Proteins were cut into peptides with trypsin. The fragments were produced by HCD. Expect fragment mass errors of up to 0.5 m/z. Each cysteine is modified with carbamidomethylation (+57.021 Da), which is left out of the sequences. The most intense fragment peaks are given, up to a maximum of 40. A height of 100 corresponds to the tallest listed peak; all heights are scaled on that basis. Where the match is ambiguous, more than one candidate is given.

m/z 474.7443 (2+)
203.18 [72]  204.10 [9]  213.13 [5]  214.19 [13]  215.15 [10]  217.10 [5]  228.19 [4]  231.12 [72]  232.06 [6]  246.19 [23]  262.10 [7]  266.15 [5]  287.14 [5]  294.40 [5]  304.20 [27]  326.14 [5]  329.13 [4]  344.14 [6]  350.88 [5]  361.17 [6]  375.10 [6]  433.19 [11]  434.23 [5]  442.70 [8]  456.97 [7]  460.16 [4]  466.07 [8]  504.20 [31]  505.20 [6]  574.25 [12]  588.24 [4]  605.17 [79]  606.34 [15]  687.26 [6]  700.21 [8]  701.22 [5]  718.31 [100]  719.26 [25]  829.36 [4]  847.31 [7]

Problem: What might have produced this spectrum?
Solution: M(+15.99)NINVDVK
Certainty: confident

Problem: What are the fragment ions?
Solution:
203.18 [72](unassigned)  204.10 [9](unassigned)  213.13 [5](unassigned)  214.19 [13](unassigned)  215.15 [10](unassigned)  217.10 [5](unassigned)  228.19 [4](y2-H2O)  231.12 [72](y4^2)  232.06 [6](unassigned)  246.19 [23](y2)  262.10 [7](b2)  266.15 [5](unassigned)  287.14 [5](unassigned)  294.40 [5](unassigned)  304.20 [27](unassigned)  326.14 [5](unassigned)  329.13 [4](unassigned)  344.14 [6](unassigned)  350.88 [5](unassigned)  361.17 [6](y3)  375.10 [6](b3)  433.19 [11](unassigned)  434.23 [5](unassigned)  442.70 [8](unassigned)  456.97 [7](unassigned)  460.16 [4](y4)  466.07 [8](unassigned)  504.20 [31](unassigned)  505.20 [6](unassigned)  574.25 [12](y5)  588.24 [4](b5)  605.17 [79](unassigned)  606.34 [15](unassigned)  687.26 [6](unassigned)  700.21 [8](unassigned)  701.22 [5](unassigned)  718.31 [100](unassigned)  719.26 [25](unassigned)  829.36 [4](unassigned)  847.31 [7](unassigned)

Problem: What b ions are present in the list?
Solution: b2, b3 and b5.

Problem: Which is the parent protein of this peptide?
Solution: Anti-sigma-B factor antagonist (rsbV, P17903), residues 1 to 8.